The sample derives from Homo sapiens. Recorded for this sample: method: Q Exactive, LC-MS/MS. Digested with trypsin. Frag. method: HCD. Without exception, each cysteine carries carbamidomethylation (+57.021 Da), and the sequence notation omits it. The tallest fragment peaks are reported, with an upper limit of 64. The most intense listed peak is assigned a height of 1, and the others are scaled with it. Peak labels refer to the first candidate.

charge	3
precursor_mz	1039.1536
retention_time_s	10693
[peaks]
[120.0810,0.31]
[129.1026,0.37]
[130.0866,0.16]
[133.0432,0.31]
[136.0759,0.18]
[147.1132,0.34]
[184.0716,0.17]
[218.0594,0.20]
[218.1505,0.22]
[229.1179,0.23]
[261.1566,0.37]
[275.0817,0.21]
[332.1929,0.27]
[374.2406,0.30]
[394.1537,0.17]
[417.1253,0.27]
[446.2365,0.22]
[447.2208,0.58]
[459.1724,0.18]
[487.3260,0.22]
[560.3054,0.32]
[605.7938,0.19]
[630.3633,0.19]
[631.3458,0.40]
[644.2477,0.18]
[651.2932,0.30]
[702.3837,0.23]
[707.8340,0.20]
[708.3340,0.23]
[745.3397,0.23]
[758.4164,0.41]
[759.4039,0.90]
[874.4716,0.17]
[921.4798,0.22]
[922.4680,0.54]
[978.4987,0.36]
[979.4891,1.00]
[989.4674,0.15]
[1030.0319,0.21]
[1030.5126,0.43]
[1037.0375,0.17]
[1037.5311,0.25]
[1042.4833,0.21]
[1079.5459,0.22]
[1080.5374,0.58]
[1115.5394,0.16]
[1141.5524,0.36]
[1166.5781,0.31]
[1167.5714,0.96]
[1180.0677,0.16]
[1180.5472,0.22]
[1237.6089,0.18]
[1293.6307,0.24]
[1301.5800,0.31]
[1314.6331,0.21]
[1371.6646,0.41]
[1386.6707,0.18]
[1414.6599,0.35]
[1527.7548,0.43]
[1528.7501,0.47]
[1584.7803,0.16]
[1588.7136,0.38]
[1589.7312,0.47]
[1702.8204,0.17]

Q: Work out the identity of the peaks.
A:
ion	m/z
y1	147.1132
y2	218.1505
y3	332.1929
y4	447.2208
y5	560.3054
y6	631.3458
y7	702.3837
y8	759.4039
y9	922.4680
y10	979.4891
y11	1080.5374
y12	1167.5714
y13	1314.6331
y14	1371.6646
y16	1588.7136
y21++	1115.5394
y22++	1180.0677
y24++	1293.6307
y26++	1386.6707
b2	229.1179
b4	459.1724
b6	644.2477
b9	1042.4833
b10	1141.5524
b11	1301.5800
b11++	651.2932
b12	1414.6599
b12++	707.8340
b13	1527.7548
b14	1584.7803
y1-H2O	129.1026
y1-NH3	130.0866
int GC	218.0594
int GCG	275.0817
int DDDA	417.1253
imm(F)	120.0810
imm(C(cam))	133.0432
imm(Y)	136.0759
b12++ isotope	708.3340
b13 isotope	1528.7501

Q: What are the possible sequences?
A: IDDDANLERVCLLGCGFSTGYGAAIN(deam)NAK, good; alternatively IDDDANLERVCLLGCGFSTGYGAAINN(deam)AK, speculative
Localization is not certain.

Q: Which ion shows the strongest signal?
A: The peak at m/z 979.4891 is assigned to y10, which represents the last 10 residues (GYGAAINNAK), charge 1+.

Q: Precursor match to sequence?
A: Calc. m/z 1039.1535, error +0.1 ppm.

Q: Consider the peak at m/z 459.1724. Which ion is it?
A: The signal at m/z 459.1724 corresponds to b4, namely the first 4 residues (IDDD), charge 1+.

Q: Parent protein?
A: All-trans-retinol dehydrogenase [NAD(+)] ADH4 (ADH4, P08319), residues 166 to 194.